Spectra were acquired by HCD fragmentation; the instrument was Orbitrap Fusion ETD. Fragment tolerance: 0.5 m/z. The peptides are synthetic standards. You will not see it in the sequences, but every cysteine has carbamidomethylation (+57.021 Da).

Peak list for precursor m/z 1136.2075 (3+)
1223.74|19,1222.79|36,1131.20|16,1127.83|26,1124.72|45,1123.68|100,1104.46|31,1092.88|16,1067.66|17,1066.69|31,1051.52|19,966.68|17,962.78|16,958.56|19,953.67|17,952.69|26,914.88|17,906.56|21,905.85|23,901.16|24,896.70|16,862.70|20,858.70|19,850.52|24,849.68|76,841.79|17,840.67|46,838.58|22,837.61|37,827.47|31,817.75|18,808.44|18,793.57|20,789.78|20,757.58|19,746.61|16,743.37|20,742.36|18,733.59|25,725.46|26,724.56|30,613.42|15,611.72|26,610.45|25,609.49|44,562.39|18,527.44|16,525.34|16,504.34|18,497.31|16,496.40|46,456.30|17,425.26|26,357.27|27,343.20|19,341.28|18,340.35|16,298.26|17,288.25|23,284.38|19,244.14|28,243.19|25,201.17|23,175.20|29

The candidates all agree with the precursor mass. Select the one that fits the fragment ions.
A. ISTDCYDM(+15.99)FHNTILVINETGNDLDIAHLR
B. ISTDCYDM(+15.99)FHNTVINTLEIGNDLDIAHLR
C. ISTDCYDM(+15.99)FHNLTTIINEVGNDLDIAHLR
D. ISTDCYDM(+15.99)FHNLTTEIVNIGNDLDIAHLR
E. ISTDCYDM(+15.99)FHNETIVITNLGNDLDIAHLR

Answer: C, ISTDCYDM(+15.99)FHNLTTIINEVGNDLDIAHLR.

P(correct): 99%
Matched peaks:
| m/z | ion |
|---|---|
| 175.20 | y1 |
| 201.17 | b2 |
| 288.25 | y2 |
| 425.26 | y3 |
| 496.40 | y4 |
| 497.31 | y4 isotope |
| 562.39 | y10^2 |
| 609.49 | y5 |
| 724.56 | y6 |
| 733.59 | y13^2 |
| 757.58 | b12^2 |
| 827.47 | a7 |
| 837.61 | y7 |
| 838.58 | y7 isotope |
| 849.68 | b14-H2O^2 |
| 858.70 | b14^2 |
| 914.88 | b15^2 |
| 952.69 | y8 |
| 953.67 | y8 isotope |
| 1066.69 | y9 |
| 1067.66 | y9 isotope |
| 1123.68 | y10 |
| 1124.72 | y10 isotope |
| 1222.79 | y11 |
| 1223.74 | y11 isotope |